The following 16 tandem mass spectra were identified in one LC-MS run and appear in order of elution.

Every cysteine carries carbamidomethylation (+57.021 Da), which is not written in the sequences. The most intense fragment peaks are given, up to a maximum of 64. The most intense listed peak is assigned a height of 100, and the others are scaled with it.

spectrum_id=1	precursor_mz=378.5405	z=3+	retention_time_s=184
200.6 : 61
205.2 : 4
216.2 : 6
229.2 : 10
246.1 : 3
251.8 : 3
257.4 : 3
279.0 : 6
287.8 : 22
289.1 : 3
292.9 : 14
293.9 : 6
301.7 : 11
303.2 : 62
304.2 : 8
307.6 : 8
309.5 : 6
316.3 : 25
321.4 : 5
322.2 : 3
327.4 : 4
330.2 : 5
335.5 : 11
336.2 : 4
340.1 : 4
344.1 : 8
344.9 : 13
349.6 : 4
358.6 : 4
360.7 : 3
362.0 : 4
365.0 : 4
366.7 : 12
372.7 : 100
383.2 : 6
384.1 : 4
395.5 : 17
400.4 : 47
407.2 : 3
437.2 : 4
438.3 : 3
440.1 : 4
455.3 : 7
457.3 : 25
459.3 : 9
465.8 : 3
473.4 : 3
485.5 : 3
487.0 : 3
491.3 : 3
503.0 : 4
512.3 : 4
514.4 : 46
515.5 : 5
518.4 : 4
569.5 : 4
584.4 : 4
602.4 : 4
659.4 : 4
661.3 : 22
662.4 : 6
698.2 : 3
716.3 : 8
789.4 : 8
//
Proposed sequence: ESKKFGGPGAR (99%)
Matched intensity: 63%
Interpreted peaks: 246.1 y2+; 303.2 y3+; 400.4 y4+; 200.6 y4++; 457.3 y5+; 514.4 y6+; 661.3 y7+; 789.4 y8+; 395.5 y8++; 459.3 y9++; 335.5 y10+++; 455.3 b4-H2O+; 301.7 b5-H2O++; 659.4 b6-H2O+; 229.2 y5++ or y2-NH3+; 372.7 prec-H2O+++; 515.5 y6+ isotope; 662.4 y7+ isotope

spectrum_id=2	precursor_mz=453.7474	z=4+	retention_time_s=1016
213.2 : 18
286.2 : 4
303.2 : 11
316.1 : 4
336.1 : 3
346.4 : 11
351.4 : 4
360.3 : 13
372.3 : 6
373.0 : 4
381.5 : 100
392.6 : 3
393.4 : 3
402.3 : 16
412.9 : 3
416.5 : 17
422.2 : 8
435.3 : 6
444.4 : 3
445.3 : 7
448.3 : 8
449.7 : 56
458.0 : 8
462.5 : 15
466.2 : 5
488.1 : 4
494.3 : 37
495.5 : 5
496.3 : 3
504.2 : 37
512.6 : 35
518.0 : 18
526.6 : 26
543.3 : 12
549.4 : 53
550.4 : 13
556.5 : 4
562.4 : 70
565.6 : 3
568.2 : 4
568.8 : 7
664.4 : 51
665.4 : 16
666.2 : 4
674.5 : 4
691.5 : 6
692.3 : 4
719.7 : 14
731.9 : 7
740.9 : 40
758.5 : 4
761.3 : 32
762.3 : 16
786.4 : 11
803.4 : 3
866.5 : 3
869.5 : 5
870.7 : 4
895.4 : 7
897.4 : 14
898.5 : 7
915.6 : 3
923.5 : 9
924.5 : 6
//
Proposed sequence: KGFPNRTLHPDFVQR (99%)
Matched intensity: 54%
Interpreted peaks: 303.2 y2+; 402.3 y3+; 549.4 y4+; 664.4 y5+; 761.3 y6+; 381.5 y6++; 494.3 y12+++; 543.3 y13+++; 562.4 y14+++; 458.0 b8++; 526.6 b9++; 504.2 b13+++; 286.2 y2-NH3+; 550.4 y4+ isotope; 665.4 y5+ isotope; 762.3 y6+ isotope

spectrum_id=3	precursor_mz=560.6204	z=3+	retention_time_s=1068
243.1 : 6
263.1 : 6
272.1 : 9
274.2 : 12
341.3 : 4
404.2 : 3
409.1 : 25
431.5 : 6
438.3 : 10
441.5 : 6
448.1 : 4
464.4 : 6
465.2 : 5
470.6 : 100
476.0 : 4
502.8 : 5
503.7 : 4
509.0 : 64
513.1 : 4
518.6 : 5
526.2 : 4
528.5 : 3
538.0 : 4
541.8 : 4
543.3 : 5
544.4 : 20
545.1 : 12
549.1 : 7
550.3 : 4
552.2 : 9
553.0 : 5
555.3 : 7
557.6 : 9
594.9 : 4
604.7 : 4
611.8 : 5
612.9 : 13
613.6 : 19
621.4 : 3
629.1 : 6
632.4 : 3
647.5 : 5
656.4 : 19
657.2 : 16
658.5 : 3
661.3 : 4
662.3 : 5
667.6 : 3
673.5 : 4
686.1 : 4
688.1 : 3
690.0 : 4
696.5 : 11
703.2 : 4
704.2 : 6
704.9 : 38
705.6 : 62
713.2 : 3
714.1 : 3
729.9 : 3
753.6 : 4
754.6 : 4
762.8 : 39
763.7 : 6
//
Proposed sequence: GVDPSHAITGARDEVR (99%)
Matched intensity: 50%
Interpreted peaks: 274.2 y2+; 509.0 y9++; 544.4 y10++; 612.9 y11++; 409.1 y11+++; 704.9 y13++; 470.6 y13+++; 762.8 y14++; 272.1 b3+; 438.3 b5-H2O+ or y12+++; 656.4 y12++ or y5-H2O+

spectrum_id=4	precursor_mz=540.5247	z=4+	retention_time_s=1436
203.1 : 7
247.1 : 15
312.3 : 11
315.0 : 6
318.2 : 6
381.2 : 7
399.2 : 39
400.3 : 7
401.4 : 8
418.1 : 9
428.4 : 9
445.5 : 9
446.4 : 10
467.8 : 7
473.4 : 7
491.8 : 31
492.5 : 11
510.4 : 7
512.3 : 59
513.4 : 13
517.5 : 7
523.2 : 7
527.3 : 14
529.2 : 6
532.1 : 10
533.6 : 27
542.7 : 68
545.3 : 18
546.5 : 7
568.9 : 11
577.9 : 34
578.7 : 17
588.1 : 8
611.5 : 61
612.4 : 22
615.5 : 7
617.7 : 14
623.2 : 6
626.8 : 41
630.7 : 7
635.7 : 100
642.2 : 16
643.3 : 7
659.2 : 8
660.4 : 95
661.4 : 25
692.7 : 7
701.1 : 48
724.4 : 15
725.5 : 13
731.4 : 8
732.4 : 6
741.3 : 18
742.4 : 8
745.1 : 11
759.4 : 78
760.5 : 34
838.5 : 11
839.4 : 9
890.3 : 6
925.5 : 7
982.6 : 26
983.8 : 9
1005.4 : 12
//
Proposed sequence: KTESVDVMDATGSNIVLSHR (99%)
Matched intensity: 68%
Interpreted peaks: 312.3 y2+; 399.2 y3+; 512.3 y4+; 611.5 y5+; 724.4 y6+; 838.5 y7+; 925.5 y8+; 982.6 y9+; 491.8 y9++; 542.7 y10++; 577.9 y11++; 635.7 y12++; 701.1 y13++; 545.3 b5+; 660.4 b6+; 759.4 b7+; 1005.4 b9+; 381.2 y3-H2O+; 568.9 y11-H2O++; 527.3 b5-H2O+; 731.4 a7+; 741.3 b7-H2O+ or y14-H2O++; 400.3 y3+ isotope; 513.4 y4+ isotope; 546.5 b5+ isotope; 612.4 y5+ isotope; 760.5 b7+ isotope

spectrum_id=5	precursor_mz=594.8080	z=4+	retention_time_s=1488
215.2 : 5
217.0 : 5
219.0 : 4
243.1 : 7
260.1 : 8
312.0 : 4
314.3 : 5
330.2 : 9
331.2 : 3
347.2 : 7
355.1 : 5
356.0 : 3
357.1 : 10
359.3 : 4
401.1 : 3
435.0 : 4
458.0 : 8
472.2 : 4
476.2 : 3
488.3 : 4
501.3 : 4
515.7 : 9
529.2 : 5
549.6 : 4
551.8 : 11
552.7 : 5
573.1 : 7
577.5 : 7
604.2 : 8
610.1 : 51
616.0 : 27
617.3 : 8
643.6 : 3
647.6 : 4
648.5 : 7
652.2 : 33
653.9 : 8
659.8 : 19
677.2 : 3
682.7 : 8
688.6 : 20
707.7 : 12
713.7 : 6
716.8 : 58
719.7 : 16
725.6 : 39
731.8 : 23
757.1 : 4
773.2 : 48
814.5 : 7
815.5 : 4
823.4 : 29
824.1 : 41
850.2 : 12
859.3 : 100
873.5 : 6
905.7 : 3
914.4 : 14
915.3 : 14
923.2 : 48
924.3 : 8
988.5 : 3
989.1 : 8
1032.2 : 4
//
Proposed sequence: ALESMQATLEAETKQKEEALR (99%)
Matched intensity: 53%
Interpreted peaks: 359.3 y3+; 488.3 y4+; 617.3 y5+; 873.5 y7+; 551.8 y9++; 652.2 y11++; 716.8 y12++; 773.2 y13++; 515.7 y13+++; 823.4 y14++; 859.3 y15++; 923.2 y16++; 988.5 y17++; 1032.2 y18++; 731.8 y19+++; 314.3 b3+; 401.1 b4+; 850.2 y15-H2O++; 616.0 y16+++ or y10++; 688.6 b13++ or y18+++

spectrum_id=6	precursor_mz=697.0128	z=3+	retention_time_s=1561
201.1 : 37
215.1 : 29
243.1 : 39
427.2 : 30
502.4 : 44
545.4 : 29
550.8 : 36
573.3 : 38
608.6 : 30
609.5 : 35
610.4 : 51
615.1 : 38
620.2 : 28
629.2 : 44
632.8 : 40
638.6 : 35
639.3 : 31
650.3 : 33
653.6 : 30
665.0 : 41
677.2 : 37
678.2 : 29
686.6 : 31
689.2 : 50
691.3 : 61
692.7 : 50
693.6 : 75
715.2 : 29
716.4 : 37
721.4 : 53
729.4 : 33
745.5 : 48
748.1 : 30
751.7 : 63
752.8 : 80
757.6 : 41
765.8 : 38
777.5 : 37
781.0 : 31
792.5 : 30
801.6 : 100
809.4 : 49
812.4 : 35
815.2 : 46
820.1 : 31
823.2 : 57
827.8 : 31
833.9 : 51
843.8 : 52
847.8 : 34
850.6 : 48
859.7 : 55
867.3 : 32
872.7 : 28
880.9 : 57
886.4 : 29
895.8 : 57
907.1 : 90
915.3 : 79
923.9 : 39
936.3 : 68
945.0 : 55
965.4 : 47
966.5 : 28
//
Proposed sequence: SLQDEMQQQDEAIAKLNK (99%)
Matched intensity: 21%
Interpreted peaks: 502.4 y4+; 686.6 y6+; 757.6 y7+; 886.4 y8+; 693.6 y12++; 880.9 y15++; 945.0 y16++; 201.1 b2+; 915.3 b16++; 427.2 b4-NH3+; 573.3 y5+ or b5+; 691.3 prec-H2O+++

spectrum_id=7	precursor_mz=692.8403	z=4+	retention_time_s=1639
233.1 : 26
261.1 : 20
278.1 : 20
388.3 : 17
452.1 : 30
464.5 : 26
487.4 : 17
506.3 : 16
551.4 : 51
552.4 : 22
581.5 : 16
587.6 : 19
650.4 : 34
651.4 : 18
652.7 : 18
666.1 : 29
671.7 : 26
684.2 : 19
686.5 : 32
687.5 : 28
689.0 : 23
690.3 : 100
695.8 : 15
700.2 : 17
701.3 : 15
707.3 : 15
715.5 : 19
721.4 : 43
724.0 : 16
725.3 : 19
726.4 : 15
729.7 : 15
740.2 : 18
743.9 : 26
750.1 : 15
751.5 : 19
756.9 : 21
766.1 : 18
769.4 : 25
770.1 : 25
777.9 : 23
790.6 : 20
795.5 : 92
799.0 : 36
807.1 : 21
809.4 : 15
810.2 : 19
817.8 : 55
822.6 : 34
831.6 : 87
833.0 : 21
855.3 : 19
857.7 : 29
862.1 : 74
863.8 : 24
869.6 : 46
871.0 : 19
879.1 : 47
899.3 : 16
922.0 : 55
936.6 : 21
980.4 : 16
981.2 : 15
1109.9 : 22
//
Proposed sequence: YNCLNWLEKNKDPLNDTVVSAM[+15.9949]K (90%)
Matched intensity: 20%
Interpreted peaks: 452.1 y4+; 551.4 y5+; 650.4 y6+; 751.5 y7+; 980.4 y9+; 831.6 y21+++; 278.1 b2+; 707.3 b17+++; 261.1 b2-NH3+; 1109.9 y19++ or b18++; 552.4 y5+ isotope; 651.4 y6+ isotope

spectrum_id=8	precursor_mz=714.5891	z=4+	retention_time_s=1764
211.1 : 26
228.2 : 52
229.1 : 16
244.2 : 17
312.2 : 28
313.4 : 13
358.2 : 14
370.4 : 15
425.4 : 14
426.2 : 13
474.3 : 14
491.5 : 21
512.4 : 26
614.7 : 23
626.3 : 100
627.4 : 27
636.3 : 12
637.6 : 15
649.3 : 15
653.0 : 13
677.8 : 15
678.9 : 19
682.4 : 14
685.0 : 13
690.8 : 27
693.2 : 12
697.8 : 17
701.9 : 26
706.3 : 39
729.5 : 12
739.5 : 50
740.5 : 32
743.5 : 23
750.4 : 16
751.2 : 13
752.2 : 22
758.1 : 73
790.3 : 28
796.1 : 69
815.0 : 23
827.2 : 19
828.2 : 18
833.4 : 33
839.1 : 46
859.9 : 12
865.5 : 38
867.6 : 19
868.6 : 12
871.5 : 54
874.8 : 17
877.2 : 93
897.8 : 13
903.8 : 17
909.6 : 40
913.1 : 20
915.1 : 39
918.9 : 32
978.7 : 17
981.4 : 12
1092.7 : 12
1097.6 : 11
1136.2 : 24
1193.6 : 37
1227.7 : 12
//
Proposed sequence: LNNENSDLNRSLEEMDNQLNSLHR (99%)
Matched intensity: 56%
Interpreted peaks: 312.2 y2+; 425.4 y3+; 512.4 y4+; 626.3 y5+; 739.5 y6+; 370.4 y6++; 867.6 y7+; 491.5 y8++; 1227.7 y10+; 678.9 y11++; 743.5 y12++; 978.7 y16++; 653.0 y16+++; 1092.7 y18++; 1136.2 y19++; 758.1 y19+++; 796.1 y20+++; 839.1 y21+++; 877.2 y22+++; 915.1 y23+++; 228.2 b2+; 750.4 b13++; 815.0 b14++; 211.1 b2-NH3+; 871.5 b15-H2O++; 627.4 y5+ isotope; 868.6 y7+ isotope

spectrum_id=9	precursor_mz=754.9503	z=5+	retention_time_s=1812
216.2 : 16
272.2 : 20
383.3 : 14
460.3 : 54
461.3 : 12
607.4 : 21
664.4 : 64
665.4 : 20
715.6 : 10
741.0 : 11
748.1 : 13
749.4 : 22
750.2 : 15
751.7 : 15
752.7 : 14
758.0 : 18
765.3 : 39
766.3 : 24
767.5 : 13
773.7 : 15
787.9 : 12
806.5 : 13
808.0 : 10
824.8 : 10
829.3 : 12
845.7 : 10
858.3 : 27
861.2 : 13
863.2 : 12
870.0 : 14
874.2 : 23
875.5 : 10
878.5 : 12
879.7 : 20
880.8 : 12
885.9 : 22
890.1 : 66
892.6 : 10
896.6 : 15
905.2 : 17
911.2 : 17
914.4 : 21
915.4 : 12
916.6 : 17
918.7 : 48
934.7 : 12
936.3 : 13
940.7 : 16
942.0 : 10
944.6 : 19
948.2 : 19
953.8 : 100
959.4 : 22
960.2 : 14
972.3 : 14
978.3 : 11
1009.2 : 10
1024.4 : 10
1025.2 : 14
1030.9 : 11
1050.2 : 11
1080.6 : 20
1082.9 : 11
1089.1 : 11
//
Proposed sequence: TNDQDRDSQGFIHLQMGTNKFANQAGMTGFGMPR (90%)
Matched intensity: 30%
Interpreted peaks: 272.2 y2+; 460.3 y4+; 607.4 y5+; 664.4 y6+; 765.3 y7+; 383.3 y7++; 896.6 y8+; 216.2 b2+; 758.0 b13++; 878.5 b15++ or y8-H2O+; 914.4 b8-H2O+ or y17++; 751.7 prec-H2O^5; 461.3 y4+ isotope; 665.4 y6+ isotope; 766.3 y7+ isotope

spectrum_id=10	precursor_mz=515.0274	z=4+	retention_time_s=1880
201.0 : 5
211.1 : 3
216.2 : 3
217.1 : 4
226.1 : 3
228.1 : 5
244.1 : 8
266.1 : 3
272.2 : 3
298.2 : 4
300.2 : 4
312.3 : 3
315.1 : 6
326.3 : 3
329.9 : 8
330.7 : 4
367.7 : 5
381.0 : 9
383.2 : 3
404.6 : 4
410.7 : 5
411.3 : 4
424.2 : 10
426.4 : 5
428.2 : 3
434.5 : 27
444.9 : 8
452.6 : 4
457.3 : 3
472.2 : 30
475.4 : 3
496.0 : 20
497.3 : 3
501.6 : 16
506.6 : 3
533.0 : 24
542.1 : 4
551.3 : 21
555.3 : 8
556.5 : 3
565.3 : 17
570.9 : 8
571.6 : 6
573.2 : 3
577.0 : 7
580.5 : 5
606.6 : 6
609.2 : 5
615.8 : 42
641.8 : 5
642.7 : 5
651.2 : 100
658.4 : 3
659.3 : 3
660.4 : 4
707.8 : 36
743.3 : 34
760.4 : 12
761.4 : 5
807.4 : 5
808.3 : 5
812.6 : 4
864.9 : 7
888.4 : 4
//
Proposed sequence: ESLNEAIAEVLKGSSEKPR (99%)
Matched intensity: 59%
Interpreted peaks: 272.2 y2+; 760.4 y7+; 381.0 y7++; 888.4 y8+; 501.6 y9++; 551.3 y10++; 615.8 y11++; 651.2 y12++; 434.5 y12+++; 707.8 y13++; 472.2 y13+++; 743.3 y14++; 496.0 y14+++; 217.1 b2+; 573.2 b5+; 761.4 y7+ isotope

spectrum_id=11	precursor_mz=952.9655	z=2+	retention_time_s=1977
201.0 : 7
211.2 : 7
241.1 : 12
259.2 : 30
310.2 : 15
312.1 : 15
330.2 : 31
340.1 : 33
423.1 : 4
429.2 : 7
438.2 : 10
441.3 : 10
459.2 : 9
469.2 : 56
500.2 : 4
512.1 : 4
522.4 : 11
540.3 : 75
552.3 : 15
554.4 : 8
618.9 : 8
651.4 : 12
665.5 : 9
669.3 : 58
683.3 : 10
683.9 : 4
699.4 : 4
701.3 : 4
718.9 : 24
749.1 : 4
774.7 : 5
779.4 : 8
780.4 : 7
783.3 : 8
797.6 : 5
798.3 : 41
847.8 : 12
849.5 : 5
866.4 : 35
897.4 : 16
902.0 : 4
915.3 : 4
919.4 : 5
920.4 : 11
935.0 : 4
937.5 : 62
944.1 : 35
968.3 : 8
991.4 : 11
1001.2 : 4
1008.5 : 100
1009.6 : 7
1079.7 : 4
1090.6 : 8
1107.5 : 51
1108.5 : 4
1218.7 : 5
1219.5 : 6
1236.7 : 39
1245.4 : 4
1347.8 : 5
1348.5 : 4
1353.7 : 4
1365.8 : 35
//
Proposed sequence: [-17.0265]-QVEEAEEVAASNLNKYK (99%)
Matched intensity: 80%
Interpreted peaks: 310.2 y2+; 438.2 y3+; 552.3 y4+; 665.5 y5+; 779.4 y6+; 866.4 y7+; 937.5 y8+; 1008.5 y9+; 1107.5 y10+; 554.4 y10++; 1236.7 y11+; 618.9 y11++; 1365.8 y12+; 683.3 y12++; 718.9 y13++; 783.3 y14++; 847.8 y15++; 211.2 b2+; 340.1 b3+; 469.2 b4+; 540.3 b5+; 669.3 b6+; 798.3 b7+; 897.4 b8+; 1353.7 b13+; 849.5 y7-NH3+; 1090.6 y10-NH3+; 1218.7 y11-H2O+; 1347.8 y12-H2O+; 522.4 b5-H2O+; 651.4 b6-H2O+; 312.1 a3+; 441.3 a4+; 944.1 prec-H2O++; 1009.6 y9+ isotope

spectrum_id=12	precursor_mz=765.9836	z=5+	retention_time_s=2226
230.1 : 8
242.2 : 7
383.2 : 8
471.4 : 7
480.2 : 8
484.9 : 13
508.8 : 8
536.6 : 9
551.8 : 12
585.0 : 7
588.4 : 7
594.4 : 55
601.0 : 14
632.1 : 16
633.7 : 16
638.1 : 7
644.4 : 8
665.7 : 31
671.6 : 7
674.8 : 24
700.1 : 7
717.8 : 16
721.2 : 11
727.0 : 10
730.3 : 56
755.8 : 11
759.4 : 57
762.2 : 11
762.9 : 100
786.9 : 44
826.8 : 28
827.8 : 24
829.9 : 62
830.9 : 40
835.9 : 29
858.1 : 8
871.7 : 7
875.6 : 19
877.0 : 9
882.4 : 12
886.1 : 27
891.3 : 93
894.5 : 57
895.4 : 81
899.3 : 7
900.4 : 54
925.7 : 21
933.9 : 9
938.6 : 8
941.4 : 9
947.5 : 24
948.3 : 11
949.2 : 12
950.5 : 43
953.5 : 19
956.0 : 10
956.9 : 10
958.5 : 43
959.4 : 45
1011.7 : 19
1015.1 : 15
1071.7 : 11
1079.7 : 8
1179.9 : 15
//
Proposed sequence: QTVAAQAKNYQHEAEQLQESLEEEIEGKNEILR (99%)
Matched intensity: 22%
Interpreted peaks: 644.4 y5+; 958.5 y8+; 1071.7 y9+; 536.6 y9++; 601.0 y10++; 665.7 y11++; 1015.1 y17++; 230.1 b2+; 471.4 b5+; 899.3 b16++; 956.0 b17++; 786.9 y20+++ or y13++; 829.9 y14++ or y21+++; 894.5 b9-H2O+ or y15++

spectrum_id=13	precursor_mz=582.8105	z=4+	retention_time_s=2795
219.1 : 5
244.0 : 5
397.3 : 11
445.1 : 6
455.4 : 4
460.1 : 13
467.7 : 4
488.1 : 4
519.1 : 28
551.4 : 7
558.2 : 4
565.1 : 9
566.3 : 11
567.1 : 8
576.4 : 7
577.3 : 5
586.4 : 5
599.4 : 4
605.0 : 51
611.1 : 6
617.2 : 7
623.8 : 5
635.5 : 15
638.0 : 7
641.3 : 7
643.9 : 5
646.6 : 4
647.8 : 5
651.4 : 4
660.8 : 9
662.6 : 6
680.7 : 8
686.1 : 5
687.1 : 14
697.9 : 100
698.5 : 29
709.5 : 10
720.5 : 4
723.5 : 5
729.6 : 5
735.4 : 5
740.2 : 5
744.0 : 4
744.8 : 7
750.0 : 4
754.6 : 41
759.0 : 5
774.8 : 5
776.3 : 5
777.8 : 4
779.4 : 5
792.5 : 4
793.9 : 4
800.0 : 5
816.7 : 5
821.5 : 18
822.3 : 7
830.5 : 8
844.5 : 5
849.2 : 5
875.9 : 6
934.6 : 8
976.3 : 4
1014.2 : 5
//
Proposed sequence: AAKPPLGWIWGDFFRPWQR (99%)
Matched intensity: 48%
Interpreted peaks: 586.4 y4+; 519.1 y7++; 605.0 y9++; 697.9 y10++; 754.6 y11++; 875.9 y13++; 687.1 y16+++; 635.5 b7+; 821.5 b8+; 934.6 b9+; 720.5 b13++; 793.9 b14++; 822.3 b8+ isotope

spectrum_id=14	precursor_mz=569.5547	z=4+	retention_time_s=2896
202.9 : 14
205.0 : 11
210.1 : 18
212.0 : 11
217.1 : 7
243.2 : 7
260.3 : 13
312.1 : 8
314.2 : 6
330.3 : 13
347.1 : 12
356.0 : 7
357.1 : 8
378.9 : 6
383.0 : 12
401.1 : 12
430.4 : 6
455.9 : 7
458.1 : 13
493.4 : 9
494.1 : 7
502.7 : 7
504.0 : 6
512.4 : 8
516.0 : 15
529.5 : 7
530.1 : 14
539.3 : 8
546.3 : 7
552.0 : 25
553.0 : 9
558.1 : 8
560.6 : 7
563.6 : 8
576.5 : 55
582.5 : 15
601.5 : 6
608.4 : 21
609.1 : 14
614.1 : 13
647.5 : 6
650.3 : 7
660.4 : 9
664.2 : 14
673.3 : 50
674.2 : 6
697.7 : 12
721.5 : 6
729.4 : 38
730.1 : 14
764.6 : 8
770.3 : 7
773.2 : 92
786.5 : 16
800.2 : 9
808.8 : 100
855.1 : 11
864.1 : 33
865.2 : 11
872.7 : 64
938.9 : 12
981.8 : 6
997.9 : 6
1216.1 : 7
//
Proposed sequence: ALESMQASLETEAKGKAELLR (99%)
Matched intensity: 49%
Interpreted peaks: 530.1 y4+; 729.4 y6+; 786.5 y7+; 493.4 y9++; 558.1 y10++; 608.4 y11++; 673.3 y12++; 773.2 y14++; 808.8 y15++; 539.3 y15+++; 872.7 y16++; 981.8 y18++; 697.7 y19+++; 314.2 b3+; 660.4 b6+; 800.2 b8-H2O+; 383.0 b4-H2O+ or y3-H2O+; 401.1 b4+ or y3+

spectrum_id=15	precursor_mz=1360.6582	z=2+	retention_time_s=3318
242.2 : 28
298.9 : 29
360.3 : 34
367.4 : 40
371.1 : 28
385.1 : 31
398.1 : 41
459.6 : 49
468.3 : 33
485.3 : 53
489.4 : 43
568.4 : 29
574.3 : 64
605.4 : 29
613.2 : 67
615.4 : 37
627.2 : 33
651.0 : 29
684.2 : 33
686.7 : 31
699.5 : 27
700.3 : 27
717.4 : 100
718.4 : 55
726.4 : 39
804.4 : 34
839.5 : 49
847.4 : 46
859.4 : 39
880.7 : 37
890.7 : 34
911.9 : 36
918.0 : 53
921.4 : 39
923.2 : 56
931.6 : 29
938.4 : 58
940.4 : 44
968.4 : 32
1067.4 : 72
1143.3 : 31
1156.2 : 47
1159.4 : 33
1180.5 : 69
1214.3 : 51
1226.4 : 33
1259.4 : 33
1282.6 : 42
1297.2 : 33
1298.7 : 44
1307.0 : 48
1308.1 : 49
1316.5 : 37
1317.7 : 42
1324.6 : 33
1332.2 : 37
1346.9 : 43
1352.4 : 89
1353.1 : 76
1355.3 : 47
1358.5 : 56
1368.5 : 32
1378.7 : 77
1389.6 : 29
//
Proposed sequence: [-17.0265]-QSKGNDLLVEIWQDYTTQEEAAAK (90%)
Matched intensity: 21%
Interpreted peaks: 360.3 y4+; 489.4 y5+; 847.4 y8+; 1226.4 y11+; 613.2 b6+; 726.4 b7+; 839.5 b8+; 938.4 b9+; 1067.4 b10+; 1180.5 b11+; 921.4 b9-NH3+; 298.9 a3+

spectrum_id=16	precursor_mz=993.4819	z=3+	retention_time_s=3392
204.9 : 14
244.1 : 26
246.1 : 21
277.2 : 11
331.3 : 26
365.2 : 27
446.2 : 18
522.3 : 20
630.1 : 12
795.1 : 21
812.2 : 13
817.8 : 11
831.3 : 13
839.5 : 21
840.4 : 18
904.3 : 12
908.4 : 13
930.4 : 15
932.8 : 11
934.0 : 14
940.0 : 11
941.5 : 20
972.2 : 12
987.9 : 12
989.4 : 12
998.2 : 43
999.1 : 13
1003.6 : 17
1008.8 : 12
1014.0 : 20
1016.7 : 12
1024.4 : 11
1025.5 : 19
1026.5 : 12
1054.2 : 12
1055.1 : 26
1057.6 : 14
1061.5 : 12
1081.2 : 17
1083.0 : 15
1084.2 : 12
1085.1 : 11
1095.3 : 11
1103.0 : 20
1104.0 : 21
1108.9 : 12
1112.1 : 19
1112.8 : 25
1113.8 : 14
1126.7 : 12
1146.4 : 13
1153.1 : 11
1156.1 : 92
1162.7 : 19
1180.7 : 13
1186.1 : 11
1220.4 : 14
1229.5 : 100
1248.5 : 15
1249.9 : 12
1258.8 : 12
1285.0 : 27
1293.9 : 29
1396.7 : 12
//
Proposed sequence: GMGFEFSDIEMLTEAASHSVPNIAISPK (90%)
Matched intensity: 32%
Interpreted peaks: 244.1 y2+; 331.3 y3+; 839.5 y8+; 1025.5 y10+; 1162.7 y11+; 998.2 y19++; 1055.1 y20++; 1112.1 y21++; 1229.5 y23++; 1293.9 y24++; 246.1 b3+; 522.3 b5+; 1026.5 y10+ isotope

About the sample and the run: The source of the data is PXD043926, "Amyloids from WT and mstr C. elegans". Organism(s): Caenorhabditis elegans. The sample: strain: N2; genotype: wild type; material: whole worms; time: young adult; extract: amyloid enrichment (water-recovered, NaCl-precipitated insoluble fraction). The enzyme used for digestion was trypsin. Tandem mass spectra were obtained on Orbitrap Fusion Lumos by means of HCD fragmentation. Fragment tolerance: 0.5 m/z.